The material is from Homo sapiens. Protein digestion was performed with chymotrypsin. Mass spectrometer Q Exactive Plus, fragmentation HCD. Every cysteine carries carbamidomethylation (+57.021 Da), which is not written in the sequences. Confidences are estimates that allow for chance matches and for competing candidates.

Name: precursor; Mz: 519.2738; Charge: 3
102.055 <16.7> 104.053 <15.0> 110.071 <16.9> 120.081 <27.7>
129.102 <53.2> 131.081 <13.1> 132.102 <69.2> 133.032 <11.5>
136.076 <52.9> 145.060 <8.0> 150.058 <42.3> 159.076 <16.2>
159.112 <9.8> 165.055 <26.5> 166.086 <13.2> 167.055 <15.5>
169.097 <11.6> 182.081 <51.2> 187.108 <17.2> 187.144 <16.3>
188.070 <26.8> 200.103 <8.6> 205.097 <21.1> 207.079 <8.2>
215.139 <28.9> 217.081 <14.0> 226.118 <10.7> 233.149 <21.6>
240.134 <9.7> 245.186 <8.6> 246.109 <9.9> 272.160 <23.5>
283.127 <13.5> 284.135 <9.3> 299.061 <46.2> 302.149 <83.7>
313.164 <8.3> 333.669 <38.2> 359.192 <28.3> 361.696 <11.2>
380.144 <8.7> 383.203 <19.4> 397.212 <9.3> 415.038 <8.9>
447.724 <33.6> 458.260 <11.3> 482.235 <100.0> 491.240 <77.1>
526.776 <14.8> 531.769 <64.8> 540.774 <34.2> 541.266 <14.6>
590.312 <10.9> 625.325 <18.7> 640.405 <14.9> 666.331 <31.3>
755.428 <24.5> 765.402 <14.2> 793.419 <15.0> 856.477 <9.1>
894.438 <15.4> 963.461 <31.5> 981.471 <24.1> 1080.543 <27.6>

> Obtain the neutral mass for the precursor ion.
Result 1554.800 Da; calc: (m/z − 1.00728) × 3.

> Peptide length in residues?
Peptide length = 15 residues.

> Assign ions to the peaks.
mz,ion
132.102,y(1)
233.149,y(2)
666.331,b(6)
333.669,b(6)²⁺
765.402,b(7)
383.203,b(7)²⁺
894.438,b(8)
447.724,b(8)²⁺
981.471,b(9)
491.240,b(9)²⁺
1080.543,b(10)
540.774,b(10)²⁺
590.312,b(11)²⁺
215.139,y(2)-H2O
272.160,y(3)-H2O
359.192,y(4)-H2O
458.260,y(5)-H2O
963.461,b(9)-H2O
482.235,b(9)-H2O²⁺
531.769,b(10)-H2O²⁺
131.081,int(SA-CO)
145.060,int(SG)
159.076,int(SA)
159.112,int(SV-CO)
169.097,int(SV-H2O)
187.108,int(SV)
217.081,int(ES)
246.109,int(SGT)
102.055,immonium E
110.071,immonium H

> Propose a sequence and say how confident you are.
1. VHRSADVESVVSGTL	0.99

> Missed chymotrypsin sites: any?
It has none.